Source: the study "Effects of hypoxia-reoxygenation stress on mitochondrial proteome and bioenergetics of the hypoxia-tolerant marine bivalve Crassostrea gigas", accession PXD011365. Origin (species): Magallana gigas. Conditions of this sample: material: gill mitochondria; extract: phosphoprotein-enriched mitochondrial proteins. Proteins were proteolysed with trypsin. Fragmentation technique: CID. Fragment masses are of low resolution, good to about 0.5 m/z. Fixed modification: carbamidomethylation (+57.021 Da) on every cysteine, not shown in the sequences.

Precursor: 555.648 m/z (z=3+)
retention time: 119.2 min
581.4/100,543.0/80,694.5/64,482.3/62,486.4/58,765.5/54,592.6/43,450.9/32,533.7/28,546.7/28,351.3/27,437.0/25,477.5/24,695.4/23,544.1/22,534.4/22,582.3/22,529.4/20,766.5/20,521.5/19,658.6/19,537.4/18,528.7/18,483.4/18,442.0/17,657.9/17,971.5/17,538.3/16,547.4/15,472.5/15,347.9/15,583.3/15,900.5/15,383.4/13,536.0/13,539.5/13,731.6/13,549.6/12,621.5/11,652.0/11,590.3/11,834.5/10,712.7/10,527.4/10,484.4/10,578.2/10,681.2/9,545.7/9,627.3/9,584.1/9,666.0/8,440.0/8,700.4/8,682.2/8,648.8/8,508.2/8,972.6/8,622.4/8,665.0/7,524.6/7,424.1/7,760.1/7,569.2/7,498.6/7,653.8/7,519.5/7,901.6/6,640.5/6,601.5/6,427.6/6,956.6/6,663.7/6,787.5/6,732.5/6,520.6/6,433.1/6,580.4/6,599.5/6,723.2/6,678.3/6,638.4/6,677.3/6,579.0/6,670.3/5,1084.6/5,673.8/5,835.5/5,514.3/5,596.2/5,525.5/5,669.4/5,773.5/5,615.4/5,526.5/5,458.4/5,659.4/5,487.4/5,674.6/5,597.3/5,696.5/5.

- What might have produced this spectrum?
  {"IKEVTESLALVMFGK": 0.99}

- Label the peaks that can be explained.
  347.9  y6++
351.3  y3
383.4  y7++
440.0  y8++
450.9  b8++
477.5  b9-H2O++
482.3  y4
486.4  b9++
543.0  b10++
581.4  y5
582.3  y5 isotope
592.6  b11++
657.9  b12++
694.5  y6
695.4  y6 isotope
700.4  b6
712.7  y13++
731.6  b13++
760.1  b14++
765.5  y7
766.5  y7 isotope
787.5  b7
900.5  b8
901.6  b8 isotope
971.5  b9
972.6  b9 isotope
1084.6  b10

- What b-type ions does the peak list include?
  b6, b7, b8, b9, b10, b11, b12, b13 and b14.

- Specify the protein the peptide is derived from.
  Dystroglycan 1 (CGI_10020032, K1QS28), residues 563 to 577.

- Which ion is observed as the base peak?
  The m/z 581.4 peak is y5, meaning the last 5 residues (VMFGK), charge 1+.